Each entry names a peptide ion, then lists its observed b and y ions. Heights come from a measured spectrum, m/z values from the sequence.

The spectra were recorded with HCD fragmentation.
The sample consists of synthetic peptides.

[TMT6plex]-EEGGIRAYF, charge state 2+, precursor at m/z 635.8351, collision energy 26
(166.086,9) y1
(329.150,25) y2
(359.213,32) b1
(436.245,59) b6²⁺
(471.764,22) b7²⁺
(488.255,35) b2
(553.296,100) b8²⁺
(602.298,27) b4
(715.382,19) b5
(783.415,57) y7
(912.457,34) y8

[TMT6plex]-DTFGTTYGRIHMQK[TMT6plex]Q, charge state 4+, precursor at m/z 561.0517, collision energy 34
(147.076,25) y1
(316.700,2) y3²⁺
(345.197,31) b1
(382.220,7) y4²⁺
(446.245,66) b2
(450.750,5) y5²⁺
(463.926,14) y9³⁺
(493.591,5) b11³⁺
(497.608,14) y10³⁺
(504.334,54) y2
(507.292,3) y6²⁺
(531.291,12) y11³⁺
(550.298,7) y12³⁺
(579.958,5) b13³⁺
(585.342,4) y7²⁺
(593.313,32) b3
(613.853,64) y8²⁺
(614.812,21) b9²⁺
(632.393,30) y3
(650.335,62) b4
(671.354,25) b10²⁺
(695.385,100) y9²⁺
(699.043,8) b14³⁺
(739.883,47) b11²⁺
(745.909,63) y10²⁺
(751.382,20) b5
(763.433,13) y4
(796.432,12) y11²⁺
(805.403,8) b12²⁺
(824.943,18) y12²⁺
(852.430,8) b6
(869.433,3) b13²⁺
(900.492,3) y5

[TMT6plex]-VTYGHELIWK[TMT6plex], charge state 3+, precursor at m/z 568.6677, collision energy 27
(338.223,1) y3²⁺
(376.276,20) y1
(394.219,29) b5²⁺
(458.740,100) b6²⁺
(515.282,91) b7²⁺
(527.816,2) y6²⁺
(562.355,78) y2
(571.824,36) b8²⁺
(593.350,1) b3
(650.371,11) b4
(664.864,3) b9²⁺
(675.439,32) y3
(787.430,4) b5
(788.523,17) y4
(916.473,2) b6
(917.566,6) y5

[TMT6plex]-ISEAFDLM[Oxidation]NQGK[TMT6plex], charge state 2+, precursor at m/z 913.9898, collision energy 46
(343.254,96) b1
(376.276,29) y1
(430.286,61) b2
(433.297,45) y2
(559.329,100) b3
(561.356,20) y3
(630.366,60) b4
(675.399,12) y4
(777.434,13) b5
(892.461,69) b6
(1005.545,5) b7

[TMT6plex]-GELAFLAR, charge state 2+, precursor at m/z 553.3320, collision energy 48
(175.119,100) y1
(246.156,12) y2
(287.192,11) b1
(359.240,6) y3
(416.234,62) b2
(506.309,5) y4
(529.318,60) b3
(577.346,6) y5
(600.355,94) b4
(690.430,7) y6
(747.424,21) b5
(819.472,1) y7
(860.508,2) b6

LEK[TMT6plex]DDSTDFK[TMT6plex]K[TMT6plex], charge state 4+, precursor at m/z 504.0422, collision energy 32
(243.134,27) b2
(300.700,9) b3²⁺
(358.213,9) b4²⁺
(367.270,13) y2²⁺
(376.276,36) y1
(415.727,7) b5²⁺
(440.805,45) y3²⁺
(498.318,45) y4²⁺
(548.842,62) y5²⁺
(591.012,100) y9³⁺
(592.358,95) y6²⁺
(600.392,8) b3
(634.026,53) y10³⁺
(649.871,27) y7²⁺
(707.385,29) y8²⁺

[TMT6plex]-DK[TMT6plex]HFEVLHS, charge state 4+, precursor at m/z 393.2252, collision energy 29
(106.050,9) y1
(243.109,15) y2
(280.509,8) b3³⁺
(345.197,19) b1
(351.731,36) b2²⁺
(356.193,5) y3
(366.190,5) y6²⁺
(372.547,42) b5³⁺
(405.569,20) b6³⁺
(409.235,2) y8³⁺
(420.261,100) b3²⁺
(443.264,7) b7³⁺
(455.261,8) y4
(493.795,5) b4²⁺
(558.316,34) b5²⁺
(584.304,8) y5
(607.850,41) b6²⁺
(664.392,9) b7²⁺

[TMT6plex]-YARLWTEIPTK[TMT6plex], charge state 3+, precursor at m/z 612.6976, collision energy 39
(287.692,20) y3²⁺
(310.690,11) b3²⁺
(367.232,3) b4²⁺
(376.276,28) y1
(393.234,4) b1
(460.271,4) b5²⁺
(464.271,4) b2
(477.323,21) y2
(510.795,5) b6²⁺
(574.376,100) y3
(575.316,57) b7²⁺
(620.372,3) b3
(631.858,16) b8²⁺
(680.385,4) b9²⁺
(687.460,13) y4
(722.430,3) y10²⁺
(733.456,1) b4
(816.503,5) y5
(917.551,3) y6
(1103.630,1) y7
(1149.625,13) b7
(1262.709,5) b8